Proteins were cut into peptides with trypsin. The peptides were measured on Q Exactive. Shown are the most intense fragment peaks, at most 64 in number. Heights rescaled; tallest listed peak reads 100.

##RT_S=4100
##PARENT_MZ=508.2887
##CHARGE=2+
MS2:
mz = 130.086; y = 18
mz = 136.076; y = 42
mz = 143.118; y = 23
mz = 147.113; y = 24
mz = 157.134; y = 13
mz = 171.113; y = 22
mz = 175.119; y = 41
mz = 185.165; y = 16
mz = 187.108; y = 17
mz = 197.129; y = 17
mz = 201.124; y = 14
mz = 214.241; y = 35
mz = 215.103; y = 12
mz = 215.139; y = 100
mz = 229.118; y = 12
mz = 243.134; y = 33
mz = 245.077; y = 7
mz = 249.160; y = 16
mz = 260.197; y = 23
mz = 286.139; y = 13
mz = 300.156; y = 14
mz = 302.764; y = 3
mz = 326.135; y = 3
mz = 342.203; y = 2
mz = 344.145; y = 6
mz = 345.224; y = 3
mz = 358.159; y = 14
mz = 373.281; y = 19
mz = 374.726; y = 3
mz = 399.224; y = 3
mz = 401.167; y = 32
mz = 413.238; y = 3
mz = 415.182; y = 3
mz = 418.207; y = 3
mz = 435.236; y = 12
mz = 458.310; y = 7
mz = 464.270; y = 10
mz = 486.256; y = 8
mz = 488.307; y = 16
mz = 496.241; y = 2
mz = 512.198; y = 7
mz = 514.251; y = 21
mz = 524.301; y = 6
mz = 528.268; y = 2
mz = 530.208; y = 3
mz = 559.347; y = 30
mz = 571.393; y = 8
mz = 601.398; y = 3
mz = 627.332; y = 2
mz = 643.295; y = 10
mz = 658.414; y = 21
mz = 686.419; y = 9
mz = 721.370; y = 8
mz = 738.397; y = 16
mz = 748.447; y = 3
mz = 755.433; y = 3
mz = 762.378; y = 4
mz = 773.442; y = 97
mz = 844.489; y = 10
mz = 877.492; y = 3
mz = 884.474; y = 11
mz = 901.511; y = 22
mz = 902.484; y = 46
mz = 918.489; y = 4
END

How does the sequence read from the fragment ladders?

The uncharged mass of the precursor at m/z 508.2887 (2+) is 1014.563 Da.

Beginning at water plus a proton (19.018), read the y ions from the C-terminus:
y1 147.113: +128.095 = K
y2 260.197: +113.084 = L/I
y3 373.281: +113.084 = L/I
y4 488.307: +115.026 = D
y5 559.347: +71.040 = A
y6 658.414: +99.067 = V
y7 773.442: +115.028 = a mass that would fit D
y8 902.484: +129.042 = E
MH+ exceeds the last y ion by 113.09, corresponding to L/I

b ladder from the N-terminus, baseline proton = 1.007:
b2 243.134: +242.127 = a gap, perhaps E + L/I, or K + N
b3 358.159: +115.025 = a mass that would fit D
b5 528.268: +170.109 = a gap, perhaps A + V, or G + L/I
b6 643.295: +115.027 = D
MH+ less water exceeds the last b ion by 354.26, corresponding to a gap of unknown composition

These singly charged ions give only part of the sequence: LE<gap 115.025>VADLLK. L is written for L/I.

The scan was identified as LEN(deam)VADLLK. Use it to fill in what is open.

Gap 115.025 -> N(deam) (115.027)
Calculated mass 1014.560 Da; observed 1014.563 Da.

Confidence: high
Fragment assignments: y1-NH3 at 130.086, internal VA-CO at 143.118, y1 at 147.113, internal VA at 171.113, internal N(deam)V-CO at 187.108, internal DL-CO at 201.124, internal N(deam)V at 215.103, a2 at 215.139, internal DL at 229.118, b2 at 243.134, internal EN(deam) at 245.077, y2 at 260.197, internal N(deam)VA at 286.139, internal ADL at 300.156, internal EN(deam)V-H2O at 326.135, internal DLL at 342.203, internal EN(deam)V at 344.145, b3 at 358.159, y3 at 373.281, internal VADL at 399.224, internal N(deam)VAD at 401.167, internal ADLL at 413.238, internal EN(deam)VA at 415.182, y4 at 488.307, b5 at 528.268, y5 at 559.347, b6 at 643.295, y6 at 658.414, y7-H2O at 755.433, y7 at 773.442, y8-H2O at 884.474, y8 at 902.484